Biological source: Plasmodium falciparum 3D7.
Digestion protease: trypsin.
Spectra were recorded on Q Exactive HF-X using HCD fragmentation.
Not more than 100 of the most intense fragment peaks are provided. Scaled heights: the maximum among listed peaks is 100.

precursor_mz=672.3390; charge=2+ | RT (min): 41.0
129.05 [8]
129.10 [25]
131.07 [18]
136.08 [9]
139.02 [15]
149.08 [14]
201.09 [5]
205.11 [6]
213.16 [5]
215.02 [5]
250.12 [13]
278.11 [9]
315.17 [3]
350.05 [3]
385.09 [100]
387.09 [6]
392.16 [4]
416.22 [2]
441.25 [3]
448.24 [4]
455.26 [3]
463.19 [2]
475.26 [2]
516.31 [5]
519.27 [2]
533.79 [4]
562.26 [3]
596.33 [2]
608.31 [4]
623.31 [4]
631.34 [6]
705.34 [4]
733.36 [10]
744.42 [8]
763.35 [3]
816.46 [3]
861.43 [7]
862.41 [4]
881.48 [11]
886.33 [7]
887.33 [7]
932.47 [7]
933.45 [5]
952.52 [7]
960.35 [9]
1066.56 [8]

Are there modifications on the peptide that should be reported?
No modification to report.

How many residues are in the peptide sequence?
Length: 11 residues.

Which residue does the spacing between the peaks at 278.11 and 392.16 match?
The step is 114.05; asparagine (N) has residue mass 114.04 and matches it.

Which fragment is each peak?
{"516.31": "y(4)", "631.34": "y(5) +D", "744.42": "y(6) +I", "881.48": "y(7) +H", "441.25": "y(7)++", "952.52": "y(8) +A", "1066.56": "y(9) +N", "533.79": "y(9)++", "278.11": "b(2) +NY", "392.16": "b(3) +N", "463.19": "b(4) +A", "250.12": "a(2)", "136.08": "Y immonium"}

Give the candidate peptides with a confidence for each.
NYNAHIDELVR
Confidence in the match: 0.99

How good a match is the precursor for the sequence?
The m/z calculates to 672.3388, so the error is +0.4 ppm.